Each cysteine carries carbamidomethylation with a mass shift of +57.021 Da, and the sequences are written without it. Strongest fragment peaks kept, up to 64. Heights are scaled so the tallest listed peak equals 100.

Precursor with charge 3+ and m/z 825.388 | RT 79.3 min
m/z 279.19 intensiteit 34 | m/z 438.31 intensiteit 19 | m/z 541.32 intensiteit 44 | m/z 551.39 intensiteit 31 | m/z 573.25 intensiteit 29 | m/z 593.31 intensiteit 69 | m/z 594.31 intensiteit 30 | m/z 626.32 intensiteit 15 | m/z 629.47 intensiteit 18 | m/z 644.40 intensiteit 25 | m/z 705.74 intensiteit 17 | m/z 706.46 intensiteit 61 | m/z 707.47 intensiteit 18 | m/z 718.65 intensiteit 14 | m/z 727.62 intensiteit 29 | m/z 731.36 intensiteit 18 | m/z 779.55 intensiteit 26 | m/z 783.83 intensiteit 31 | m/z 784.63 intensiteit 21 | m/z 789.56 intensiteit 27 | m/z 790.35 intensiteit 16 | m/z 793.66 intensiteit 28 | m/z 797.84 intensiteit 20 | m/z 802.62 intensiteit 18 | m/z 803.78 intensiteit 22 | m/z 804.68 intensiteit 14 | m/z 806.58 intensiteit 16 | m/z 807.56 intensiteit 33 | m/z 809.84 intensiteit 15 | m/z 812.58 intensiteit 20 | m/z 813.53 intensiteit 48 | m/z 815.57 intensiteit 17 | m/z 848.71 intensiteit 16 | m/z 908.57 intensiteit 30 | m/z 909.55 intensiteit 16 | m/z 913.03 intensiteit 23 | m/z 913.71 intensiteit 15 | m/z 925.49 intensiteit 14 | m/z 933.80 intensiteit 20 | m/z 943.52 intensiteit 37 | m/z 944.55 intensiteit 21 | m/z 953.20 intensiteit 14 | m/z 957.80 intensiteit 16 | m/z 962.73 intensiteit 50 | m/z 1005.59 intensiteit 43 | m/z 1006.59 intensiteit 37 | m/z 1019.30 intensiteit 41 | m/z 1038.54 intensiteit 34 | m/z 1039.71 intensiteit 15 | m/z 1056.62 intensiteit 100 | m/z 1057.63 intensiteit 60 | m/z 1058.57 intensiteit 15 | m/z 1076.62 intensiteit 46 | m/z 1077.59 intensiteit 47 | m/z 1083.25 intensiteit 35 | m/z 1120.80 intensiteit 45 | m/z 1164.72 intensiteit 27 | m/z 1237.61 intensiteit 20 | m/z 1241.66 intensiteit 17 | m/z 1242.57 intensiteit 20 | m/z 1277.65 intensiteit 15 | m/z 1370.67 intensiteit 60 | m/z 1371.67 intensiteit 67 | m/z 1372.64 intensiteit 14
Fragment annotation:
ion	m/z
y_3 +QYK	438.31
y_4 +I	551.39
y_6 +EV	779.55
y_7 +E	908.57
y_13^2	809.84
y_15^2 +SC	933.80
y_17^2 +M(ox)V	1056.62
y_19^2 +GA	1120.80
b_13^2	727.62
b_14^2 +L	783.83
b_15^2 +E	848.71
b_16^2 +E	913.03
b_17^2 +V	962.73
b_18^2 +I	1019.30
b_19^2 +Q	1083.25
b_20^2 +Y	1164.72
y_10 or b_11	1237.61
y_7 isotope	909.55
Assignment: AYGAM(ox)VSCHMLSELEEVIQYK (favoured); else AYGAMVSCHM(ox)LSELEEVIQYK (outside chance)
Positional isomers that this scan does not fully resolve.
From protein: Serine/threonine-protein kinase mTOR (Mtor, Q9JLN9) | Residues: 1586-1606

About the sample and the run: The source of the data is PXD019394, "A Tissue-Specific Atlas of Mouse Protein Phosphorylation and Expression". This sample is of Mus musculus origin. The enzyme used for digestion was trypsin. Fragmentation was carried out by CID, with LTQ Orbitrap as the instrument. MS2 resolution: low (0.5 m/z tolerance).